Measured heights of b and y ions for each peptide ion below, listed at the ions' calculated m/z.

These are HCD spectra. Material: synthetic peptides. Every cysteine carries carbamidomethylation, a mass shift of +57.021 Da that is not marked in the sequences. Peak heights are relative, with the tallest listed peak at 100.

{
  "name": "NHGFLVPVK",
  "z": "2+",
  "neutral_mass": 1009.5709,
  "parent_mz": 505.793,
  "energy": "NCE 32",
  "mz": [147.113, 246.181, 252.109, 285.145, 309.131, 334.679, 343.234, 383.206, 442.302, 448.771, 456.199, 555.386, 569.283, 668.352, 702.455, 759.476, 765.404, 864.473],
  "rel_int": [51, 12, 65, 1, 11, 3, 100, 4, 8, 32, 14, 4, 32, 66, 7, 49, 4, 5],
  "label": ["y1", "y2", "b2", "b5^2+", "b3", "b6^2+", "y3", "b7^2+", "y4", "y8^2+", "b4", "y5", "b5", "b6", "y6", "y7", "b7", "b8"]
}

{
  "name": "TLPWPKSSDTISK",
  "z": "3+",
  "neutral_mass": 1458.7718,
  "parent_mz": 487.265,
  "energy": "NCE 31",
  "mz": [147.113, 215.139, 234.145, 347.229, 433.235, 448.277, 481.761, 563.304, 574.801, 623.327, 650.336, 679.869, 737.368, 865.463, 962.515, 1012.510, 1148.595],
  "rel_int": [10, 26, 14, 1, 4, 9, 43, 1, 20, 44, 4, 1, 18, 7, 100, 2, 1],
  "label": ["y1", "b2", "y2", "y3", "y8^2+", "y4", "y9^2+", "y5", "y10^2+", "y11^2+", "y6", "y12^2+", "y7", "y8", "y9", "b9", "y10"]
}

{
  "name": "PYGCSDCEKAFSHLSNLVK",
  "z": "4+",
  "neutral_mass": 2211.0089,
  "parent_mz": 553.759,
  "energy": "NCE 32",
  "mz": [147.113, 246.181, 261.123, 318.145, 337.216, 359.265, 405.745, 449.261, 473.308, 478.175, 511.601, 513.871, 522.795, 551.566, 558.314, 560.340, 565.208, 578.954, 580.577, 584.724, 618.591, 622.362, 632.298, 651.305, 656.286, 673.424, 686.883, 689.308, 701.774, 705.659, 766.898, 770.303, 810.483, 824.412, 826.845, 867.928, 897.515, 927.383, 947.943, 969.308, 976.454, 983.925, 1044.584, 1115.621, 1243.716],
  "rel_int": [89, 26, 44, 14, 4, 6, 29, 15, 7, 10, 22, 25, 10, 9, 19, 74, 5, 10, 15, 8, 53, 21, 35, 100, 27, 54, 8, 4, 7, 54, 20, 20, 13, 19, 4, 50, 15, 19, 8, 5, 27, 5, 9, 7, 2],
  "label": ["y1", "y2", "b2", "b3", "y6^2+", "y3", "y7^2+", "y8^2+", "y4", "b4", "y13^3+", "b13^3+", "y9^2+", "b14^3+", "y10^2+", "y5", "b5", "y15^3+", "b15^3+", "b10^2+", "b16^3+", "y11^2+", "y16^3+", "y17^3+", "b17^3+", "y6", "y12^2+", "b18^3+", "b12^2+", "y18^3+", "y13^2+", "b13^2+", "y7", "y14^2+", "b14^2+", "y15^2+", "y8", "b16^2+", "y16^2+", "b8", "y17^2+", "b17^2+", "y9", "y10", "y11"]
}

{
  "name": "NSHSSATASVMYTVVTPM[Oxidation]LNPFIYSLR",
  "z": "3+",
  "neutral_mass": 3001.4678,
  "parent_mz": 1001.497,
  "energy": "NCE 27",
  "mz": [175.119, 375.235, 471.717, 537.238, 538.298, 669.293, 683.863, 734.387, 818.885, 843.359, 895.504, 942.428, 1009.547, 1073.468, 1122.631, 1233.096, 1236.531, 1366.719, 1467.766, 1566.835],
  "rel_int": [9, 11, 14, 19, 10, 23, 49, 17, 11, 9, 35, 21, 20, 26, 10, 16, 16, 100, 48, 22],
  "label": ["y1", "y3", "b10^2+", "b11^2+", "y4", "b13^2+", "y11^2+", "y12^2+", "b16^2+", "b9", "y7", "b10", "y8", "b11", "y9", "b23^2+", "b12", "y11", "y12", "y13"]
}

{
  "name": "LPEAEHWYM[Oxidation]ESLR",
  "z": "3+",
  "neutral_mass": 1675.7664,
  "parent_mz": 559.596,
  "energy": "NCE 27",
  "mz": [175.119, 211.144, 288.203, 326.160, 339.166, 340.187, 375.235, 407.692, 411.224, 432.206, 500.731, 504.278, 513.738, 540.266, 569.261, 633.782, 651.313, 651.777, 669.301, 677.325, 733.822, 782.348, 814.376, 863.405, 1000.456, 1137.515, 1266.557],
  "rel_int": [3, 8, 1, 1, 1, 2, 3, 2, 1, 3, 7, 6, 1, 1, 6, 3, 11, 1, 23, 6, 46, 100, 13, 1, 5, 3, 1],
  "label": ["y1", "b2", "y2", "y5^2+", "b6^2+", "b3", "y3", "y6^2+", "b4", "b7^2+", "y7^2+", "y4", "b8^2+", "b5", "y8^2+", "y9^2+", "y5", "b10^2+", "y10^2+", "b6", "y11^2+", "y12^2+", "y6", "b7", "y7", "y8", "y9"]
}